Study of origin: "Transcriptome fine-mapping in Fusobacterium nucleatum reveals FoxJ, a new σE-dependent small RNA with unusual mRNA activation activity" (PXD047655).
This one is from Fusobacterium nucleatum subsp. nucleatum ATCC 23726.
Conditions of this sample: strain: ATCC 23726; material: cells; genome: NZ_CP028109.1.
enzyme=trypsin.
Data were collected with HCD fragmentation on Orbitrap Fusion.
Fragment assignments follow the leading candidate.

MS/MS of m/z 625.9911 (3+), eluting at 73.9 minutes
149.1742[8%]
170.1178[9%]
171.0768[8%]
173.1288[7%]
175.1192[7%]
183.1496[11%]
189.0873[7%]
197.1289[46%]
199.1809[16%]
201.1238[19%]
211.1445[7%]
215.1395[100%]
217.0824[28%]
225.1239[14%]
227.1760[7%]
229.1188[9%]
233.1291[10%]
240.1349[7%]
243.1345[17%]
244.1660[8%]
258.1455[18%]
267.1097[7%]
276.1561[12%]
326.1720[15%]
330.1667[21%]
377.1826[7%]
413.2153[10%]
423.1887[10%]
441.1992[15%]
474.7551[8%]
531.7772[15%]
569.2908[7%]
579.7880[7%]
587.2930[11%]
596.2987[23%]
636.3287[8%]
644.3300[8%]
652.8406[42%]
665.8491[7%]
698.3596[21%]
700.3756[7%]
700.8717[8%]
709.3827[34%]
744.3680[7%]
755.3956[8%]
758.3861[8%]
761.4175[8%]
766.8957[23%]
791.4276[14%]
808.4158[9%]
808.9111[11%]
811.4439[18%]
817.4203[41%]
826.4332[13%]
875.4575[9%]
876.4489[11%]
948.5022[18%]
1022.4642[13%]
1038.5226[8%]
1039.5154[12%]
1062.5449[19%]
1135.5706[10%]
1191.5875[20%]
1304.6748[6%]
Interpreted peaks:
* 276.16 = y(2) +EK
* 413.22 = y(3) +H
* 698.36 = y(5) +RE
* 811.44 = y(6) +I
* 948.50 = y(7) +H
* 474.76 = y(7)++
* 1062.54 = y(8) +N
* 531.78 = y(8)++
* 1191.59 = y(9) +E
* 596.30 = y(9)++
* 1304.67 = y(10) +L
* 652.84 = y(10)++
* 709.38 = y(11)++ +L
* 766.90 = y(12)++ +D
* 817.42 = y(13)++ +T
* 243.13 = b(2) +EI
* 258.15 = y(2)-H2O
* 587.29 = y(9)-H2O++
* 644.33 = y(10)-NH3++
* 700.38 = y(11)-H2O++
* 700.87 = y(11)-NH3++
* 758.39 = y(12)-NH3++
* 808.42 = y(13)-H2O++
* 808.91 = y(13)-NH3++
* 225.12 = b(2)-H2O
* 326.17 = b(3)-H2O
* 441.20 = b(4)-H2O
* 215.14 = a(2)
* 189.09 = TD-CO internal
* 199.18 = LL-CO internal
* 201.12 = DL-CO internal
* 217.08 = TD internal
* 227.18 = LL internal
* 229.12 = DL internal
* 267.11 = EH internal
* 330.17 = ITD internal
Proposed peptides:
#1 EITDLLENHIREHEK (very strong, 99%)
Molecular formula: C80H130N24O28
Intensity explained: 70%
Measured neutral mass: 1874.951 Da
Order taken from the database: E1-I2, R11-E12, E14-K15